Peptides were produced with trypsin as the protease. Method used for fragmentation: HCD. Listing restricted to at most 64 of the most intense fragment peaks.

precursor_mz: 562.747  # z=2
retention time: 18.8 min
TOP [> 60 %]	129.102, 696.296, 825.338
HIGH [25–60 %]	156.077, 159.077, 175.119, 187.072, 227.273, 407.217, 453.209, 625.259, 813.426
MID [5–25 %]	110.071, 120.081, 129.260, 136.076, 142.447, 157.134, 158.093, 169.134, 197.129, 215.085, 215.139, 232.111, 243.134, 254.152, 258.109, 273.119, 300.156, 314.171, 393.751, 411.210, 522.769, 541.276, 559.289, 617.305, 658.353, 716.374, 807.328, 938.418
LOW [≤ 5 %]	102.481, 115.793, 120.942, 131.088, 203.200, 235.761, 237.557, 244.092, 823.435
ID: DALEAGDYDR [very strong, 99%]
Modifications: none | Chemical formula: C46H69N13O20 | Monoisotopic mass: 1123.4782 Da | Share of listed intensity explained: 57% | Bond coverage: 6 of 9
Explained peaks:
175.119 y1
453.209 y3
625.259 y5
696.296 y6
825.338 y7
938.418 y8
187.072 b2
300.156 b3
158.093 y1-NH3
273.119 y2-NH3
807.328 y7-H2O
159.077 a2
215.139 LE-CO internal
243.134 LE internal
244.092 AGD internal
258.109 EAG internal
314.171 ALE internal
136.076 Imm-Y